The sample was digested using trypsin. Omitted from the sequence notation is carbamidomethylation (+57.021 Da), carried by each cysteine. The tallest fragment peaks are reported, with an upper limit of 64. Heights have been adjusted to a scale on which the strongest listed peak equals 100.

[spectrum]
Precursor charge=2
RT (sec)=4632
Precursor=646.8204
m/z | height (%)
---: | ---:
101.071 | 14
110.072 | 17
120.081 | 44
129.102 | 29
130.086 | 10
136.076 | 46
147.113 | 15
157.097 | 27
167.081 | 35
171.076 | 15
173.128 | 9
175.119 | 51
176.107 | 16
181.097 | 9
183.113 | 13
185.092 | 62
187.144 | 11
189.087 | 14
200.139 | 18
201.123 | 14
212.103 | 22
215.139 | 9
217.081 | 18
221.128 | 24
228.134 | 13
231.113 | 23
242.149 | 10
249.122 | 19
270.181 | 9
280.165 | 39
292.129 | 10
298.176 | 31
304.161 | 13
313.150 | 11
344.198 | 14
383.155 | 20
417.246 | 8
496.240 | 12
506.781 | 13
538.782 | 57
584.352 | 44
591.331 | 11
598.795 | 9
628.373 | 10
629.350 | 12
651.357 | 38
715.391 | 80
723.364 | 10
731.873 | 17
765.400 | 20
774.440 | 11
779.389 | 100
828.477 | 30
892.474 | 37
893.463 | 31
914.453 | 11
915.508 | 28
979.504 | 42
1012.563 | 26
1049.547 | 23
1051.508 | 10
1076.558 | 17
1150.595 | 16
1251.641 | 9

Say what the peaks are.
779.389 (y7) | 715.391 (y7-CH4SO) | 538.782 (y10++) | 175.119 (y1) | 584.352 (y6-CH4SO) | 979.504 (y9) | 280.165 (internal-PSI-H2O) | 892.474 (y8) | 298.176 (internal-PSI) | 828.477 (y8-CH4SO) | 915.508 (y9-CH4SO) | 1012.563 (y10-CH4SO) | 383.155 (b4-H2O) | 217.081 (b2) | 1076.558 (y10) | 189.087 (a2) | 506.781 (y10-CH4SO++) | 496.240 (b5-H2O) | 591.331 (y5)

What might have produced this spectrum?
TDPSIMGGM[+15.9949]IVR - good
Probably mixed in: FTLNPNTTGVQNPHIER (3+, m/z 646.67): 249.122 (b2) | 304.161 (y2) | 417.246 (y3) | 651.357 (y5) | 765.400 (y6) | 893.463 (y7) | 1049.547 (y9) | 1150.595 (y10) | 1251.641 (y11)